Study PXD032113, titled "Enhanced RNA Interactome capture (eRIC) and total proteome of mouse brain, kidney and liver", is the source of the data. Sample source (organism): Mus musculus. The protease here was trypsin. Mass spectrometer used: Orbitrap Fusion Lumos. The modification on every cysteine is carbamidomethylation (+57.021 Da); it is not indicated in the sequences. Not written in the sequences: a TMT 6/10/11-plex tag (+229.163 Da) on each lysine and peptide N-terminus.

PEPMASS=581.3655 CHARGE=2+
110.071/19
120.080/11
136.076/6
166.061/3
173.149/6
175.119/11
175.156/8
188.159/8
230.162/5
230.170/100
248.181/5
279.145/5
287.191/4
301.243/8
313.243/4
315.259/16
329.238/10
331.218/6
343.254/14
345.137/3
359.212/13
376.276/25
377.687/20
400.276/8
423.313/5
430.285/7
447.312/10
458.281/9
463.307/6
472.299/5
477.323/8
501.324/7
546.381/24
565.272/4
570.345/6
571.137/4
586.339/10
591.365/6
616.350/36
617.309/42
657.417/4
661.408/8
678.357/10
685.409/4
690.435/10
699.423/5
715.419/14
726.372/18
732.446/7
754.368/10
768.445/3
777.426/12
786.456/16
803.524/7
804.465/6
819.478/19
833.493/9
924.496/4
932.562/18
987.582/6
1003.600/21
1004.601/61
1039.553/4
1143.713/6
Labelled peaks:
- 376.276: y1 +K
- 447.312: y2 +A
- 546.381: y3 +V
- 661.408: y4 +D
- 732.446: y5 +A
- 819.478: y6 +S
- 343.254: b1 +L
- 430.285: b2 +S
- 501.324: b3 +A
- 616.350: b4 +D
- 715.419: b5 +V
- 786.456: b6 +A
- 768.445: b6-18
- 315.259: a1
- 230.170: whole tag
Rank 1: LSADVAK
Estimated confidence: 99%
Not ruled out: nothing close
Theoretical neutral mass: 1160.7171 Da
Bond coverage: 6 of 6
From protein: Dystonin (Dst, Q91ZU6)
Protein's organism: Mus musculus
Stretches of unproven order: none